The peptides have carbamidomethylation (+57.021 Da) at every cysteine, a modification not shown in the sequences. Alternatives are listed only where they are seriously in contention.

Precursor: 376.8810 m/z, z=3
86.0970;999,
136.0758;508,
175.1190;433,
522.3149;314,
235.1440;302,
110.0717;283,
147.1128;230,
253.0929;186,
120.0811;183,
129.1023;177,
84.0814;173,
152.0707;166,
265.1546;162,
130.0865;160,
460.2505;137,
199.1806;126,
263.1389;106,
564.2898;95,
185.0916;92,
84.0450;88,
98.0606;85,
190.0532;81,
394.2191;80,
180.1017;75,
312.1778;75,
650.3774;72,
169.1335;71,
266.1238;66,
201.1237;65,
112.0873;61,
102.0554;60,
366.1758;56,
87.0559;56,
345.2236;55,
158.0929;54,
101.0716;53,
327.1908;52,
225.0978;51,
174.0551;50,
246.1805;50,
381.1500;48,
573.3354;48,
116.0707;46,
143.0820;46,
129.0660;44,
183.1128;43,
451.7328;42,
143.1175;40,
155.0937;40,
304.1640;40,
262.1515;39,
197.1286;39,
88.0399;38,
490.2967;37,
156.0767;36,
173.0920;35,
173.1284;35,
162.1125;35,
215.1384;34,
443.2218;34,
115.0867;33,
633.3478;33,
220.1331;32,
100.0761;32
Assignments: 84.0450: imm. Q-NH3, 86.0970: imm. L/I, 88.0399: imm. D, 101.0716: imm. Q, 110.0717: imm. H, 112.0873: imm. R-NH3, 158.0929: y1-NH3, 175.1190: y1, 199.1806: a2, 304.1640: b5(2+), 312.1778: y2, 366.1758: int LDH, 381.1500: int DHQ, 394.2191: y6(2+), 443.2218: y7-NH3(2+), 451.7328: y7(2+), 522.3149: y4, 633.3478: y5-NH3, 650.3774: y5
Best candidate: LLDHQPLHR, probability 0.99
Molecular formula: C50H81N17O13
Monoisotopic mass: 1127.6200 Da
Explained intensity: 41%
Observed mass: 1127.621 Da
Residues the ladder does not order: P6-L7

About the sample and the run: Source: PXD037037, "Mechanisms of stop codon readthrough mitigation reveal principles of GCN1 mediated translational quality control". The study's record names Caenorhabditis elegans and Homo sapiens. Proteins were subjected to digestion with trypsin. Fragmentation by HCD; spectra measured on Q Exactive HF.